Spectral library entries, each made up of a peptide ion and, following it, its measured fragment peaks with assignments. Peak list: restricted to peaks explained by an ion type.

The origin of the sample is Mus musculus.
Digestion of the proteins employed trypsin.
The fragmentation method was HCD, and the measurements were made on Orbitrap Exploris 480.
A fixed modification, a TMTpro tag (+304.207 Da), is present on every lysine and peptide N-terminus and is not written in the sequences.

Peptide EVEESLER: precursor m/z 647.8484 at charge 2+
158.0937  9 = y1-NH3
175.1202  100 = y1
287.1374  13 = y2-NH3
304.1638  7 = y2
305.2165  6 = intact tag
417.2482  8 = y3
434.2599  22 = b1
504.2810  49 = y4
533.3290  19 = b2
633.3245  35 = y5
662.3729  32 = b3
762.3676  8 = y6
791.4158  23 = b4
860.4391  17 = b5-H2O
861.4376  45 = y7
878.4491  35 = b5
973.5257  7 = b6-H2O
991.5355  8 = b6
Assignment confidence: near certain